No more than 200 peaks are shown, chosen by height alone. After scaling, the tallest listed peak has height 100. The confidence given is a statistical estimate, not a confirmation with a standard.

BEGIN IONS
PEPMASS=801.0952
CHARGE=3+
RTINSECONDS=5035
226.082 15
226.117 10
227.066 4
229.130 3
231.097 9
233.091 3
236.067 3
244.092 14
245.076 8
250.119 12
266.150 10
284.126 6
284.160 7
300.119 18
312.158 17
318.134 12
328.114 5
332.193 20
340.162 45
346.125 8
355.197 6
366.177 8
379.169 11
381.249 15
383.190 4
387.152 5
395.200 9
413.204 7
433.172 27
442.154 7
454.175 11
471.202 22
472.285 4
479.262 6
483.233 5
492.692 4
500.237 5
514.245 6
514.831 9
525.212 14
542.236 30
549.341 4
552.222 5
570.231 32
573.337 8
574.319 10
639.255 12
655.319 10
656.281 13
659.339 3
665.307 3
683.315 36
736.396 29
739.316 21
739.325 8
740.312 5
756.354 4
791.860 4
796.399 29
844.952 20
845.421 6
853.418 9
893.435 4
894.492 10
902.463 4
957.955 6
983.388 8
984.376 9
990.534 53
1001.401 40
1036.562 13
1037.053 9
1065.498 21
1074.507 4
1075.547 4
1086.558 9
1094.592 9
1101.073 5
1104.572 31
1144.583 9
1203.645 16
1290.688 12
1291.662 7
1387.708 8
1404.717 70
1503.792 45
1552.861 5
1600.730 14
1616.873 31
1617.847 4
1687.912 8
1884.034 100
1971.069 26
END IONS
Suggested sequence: LSETSPVALVNSVNPYRIEGQK
Estimated confidence: 99%
Close rivals: n/a
Mods: none | Calculated mass: 2400.2649 Da | Matched intensity: 41% | Cleavages seen: 15 of 21 | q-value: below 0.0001 | From protein: Threonine synthase (thrC, A0A0B6AS10) | Neutral mass: 2400.264 Da
Annotated peaks:
m/z 266.15: int. SPV-H2O
m/z 284.16: int. SPV
m/z 312.16: b3-H2O
m/z 332.19: y3
m/z 355.20: int. SPVA
m/z 381.25: int. PVAL
m/z 413.20: b4-H2O
m/z 500.24: b5-H2O
m/z 574.32: y5
m/z 990.53: y8
m/z 1036.56: y19^2+
m/z 1086.56: y9-H2O
m/z 1101.07: y20^2+
m/z 1104.57: y9
m/z 1144.58: y21^2+
m/z 1203.65: y10
m/z 1290.69: y11
m/z 1387.71: y12-NH3
m/z 1404.72: y12
m/z 1503.79: y13
m/z 1616.87: y14
m/z 1687.91: y15
m/z 1884.03: y17
m/z 1971.07: y18

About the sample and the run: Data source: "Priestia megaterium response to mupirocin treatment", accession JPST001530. The sample material stems from Priestia megaterium NBRC 15308 = ATCC 14581. Conditions of this sample: strain: NBRC 15308 (ATCC 14581). Digestion of the proteins employed trypsin. What were the spectra measured on? Q Exactive.